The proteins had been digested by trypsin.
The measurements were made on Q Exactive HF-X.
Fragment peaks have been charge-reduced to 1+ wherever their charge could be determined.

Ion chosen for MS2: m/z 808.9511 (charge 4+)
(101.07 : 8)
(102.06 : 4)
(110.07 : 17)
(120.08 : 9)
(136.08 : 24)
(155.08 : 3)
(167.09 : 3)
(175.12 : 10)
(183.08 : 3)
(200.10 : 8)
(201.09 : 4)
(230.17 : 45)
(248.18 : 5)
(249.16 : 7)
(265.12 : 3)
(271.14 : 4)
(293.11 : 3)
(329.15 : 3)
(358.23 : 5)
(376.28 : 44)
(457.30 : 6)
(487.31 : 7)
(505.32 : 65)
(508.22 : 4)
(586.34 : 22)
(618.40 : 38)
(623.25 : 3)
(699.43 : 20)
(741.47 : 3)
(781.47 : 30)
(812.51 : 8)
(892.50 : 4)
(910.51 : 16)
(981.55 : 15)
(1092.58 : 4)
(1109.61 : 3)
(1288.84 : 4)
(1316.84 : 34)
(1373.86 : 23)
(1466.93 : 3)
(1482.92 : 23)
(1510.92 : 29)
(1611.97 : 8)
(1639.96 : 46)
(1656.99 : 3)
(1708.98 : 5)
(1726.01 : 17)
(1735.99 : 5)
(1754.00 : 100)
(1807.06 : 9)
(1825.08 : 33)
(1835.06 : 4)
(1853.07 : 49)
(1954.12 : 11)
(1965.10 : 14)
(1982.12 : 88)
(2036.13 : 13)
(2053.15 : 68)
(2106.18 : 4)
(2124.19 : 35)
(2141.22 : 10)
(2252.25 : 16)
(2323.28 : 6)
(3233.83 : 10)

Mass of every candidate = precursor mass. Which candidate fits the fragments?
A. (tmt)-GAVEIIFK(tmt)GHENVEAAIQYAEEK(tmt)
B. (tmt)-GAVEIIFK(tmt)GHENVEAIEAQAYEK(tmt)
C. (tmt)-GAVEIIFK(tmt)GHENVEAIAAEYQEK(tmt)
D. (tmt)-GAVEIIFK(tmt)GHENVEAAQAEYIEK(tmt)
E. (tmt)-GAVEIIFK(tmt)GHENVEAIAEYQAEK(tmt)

(tmt)-GAVEIIFK(tmt)GHENVEAAQAEYIEK(tmt), candidate D.

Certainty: almost certain
Peak identities:
y(1) 376.28
y(2) 505.32
y(3) 618.40
y(4) 781.47
y(5) 910.51
y(6) 981.55
y(7) 1109.61
b(2) 358.23
b(3) 457.30
b(4) 586.34
b(5) 699.43
b(6) 812.51
b(8) 1316.84
b(9) 1373.86
b(10) 1510.92
b(11) 1639.96
b(12) 1754.00
b(13) 1853.07
b(14) 1982.12
b(15) 2053.15
b(16) 2124.19
b(17) 2252.25
b(18) 2323.28
y(2)-H2O 487.31
y(5)-H2O 892.50
y(7)-NH3 1092.58
b(12)-H2O 1735.99
b(13)-H2O 1835.06
b(14)-NH3 1965.10
b(15)-NH3 2036.13
b(16)-H2O 2106.18
a(8) 1288.84
a(10) 1482.92
a(11) 1611.97
a(12) 1726.01
a(13) 1825.08
a(14) 1954.12
int(EA-H2O) 183.08
int(AQ) 200.10
int(EA) 201.09
int(EY-CO) 265.12
int(AAQ) 271.14
int(EY) 293.11
int(QAE) 329.15
imm Q 101.07
imm E 102.06
imm H 110.07
imm F 120.08
imm Y 136.08
cleaved tag 230.17